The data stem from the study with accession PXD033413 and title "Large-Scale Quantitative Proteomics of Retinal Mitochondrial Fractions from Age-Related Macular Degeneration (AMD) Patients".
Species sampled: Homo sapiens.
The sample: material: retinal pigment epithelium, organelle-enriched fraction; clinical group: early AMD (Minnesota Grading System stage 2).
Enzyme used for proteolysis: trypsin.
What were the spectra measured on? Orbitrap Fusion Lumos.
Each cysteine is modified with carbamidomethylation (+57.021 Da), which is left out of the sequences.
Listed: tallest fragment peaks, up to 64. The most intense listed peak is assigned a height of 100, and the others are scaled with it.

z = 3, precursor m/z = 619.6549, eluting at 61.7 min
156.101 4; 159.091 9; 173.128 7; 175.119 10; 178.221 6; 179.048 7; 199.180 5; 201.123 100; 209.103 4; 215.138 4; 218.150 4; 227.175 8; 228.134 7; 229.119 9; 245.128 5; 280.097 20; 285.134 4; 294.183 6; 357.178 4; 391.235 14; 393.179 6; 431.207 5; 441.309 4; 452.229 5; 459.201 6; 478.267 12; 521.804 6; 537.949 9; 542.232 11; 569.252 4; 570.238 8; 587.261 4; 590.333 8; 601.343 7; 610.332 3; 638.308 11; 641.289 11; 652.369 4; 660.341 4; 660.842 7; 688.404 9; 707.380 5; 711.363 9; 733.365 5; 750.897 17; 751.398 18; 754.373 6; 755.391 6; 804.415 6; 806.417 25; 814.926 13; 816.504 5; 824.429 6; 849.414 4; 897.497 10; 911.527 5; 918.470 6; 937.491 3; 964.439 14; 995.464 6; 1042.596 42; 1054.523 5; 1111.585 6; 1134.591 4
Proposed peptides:
- DIQSSFHPEKPISPFK	almost certain
Theoretical neutral mass: 1855.9468 Da; Mass error: -2.1 ppm; Share of listed intensity explained: 51%; Bonds covered: 10 of 15; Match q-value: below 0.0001; Organism: Homo sapiens; Measured neutral mass: 1855.943 Da
Explained peaks: 201.123 a2+ | 229.119 b2+ | 245.128 int PF | 285.134 int FH | 294.183 y2+ | 357.178 b3+ | 391.235 y3+ | 459.201 int SSFH | 478.267 y4+ | 521.804 y9++ | 590.333 y10++ | 652.369 int PEKPIS | 688.404 y6+ | 707.380 y12++ | 750.897 y13++ | 751.398 y13++ 13C | 806.417 y14-NH3++ | 814.926 y14++ | 816.504 y7+ | 1042.596 y9+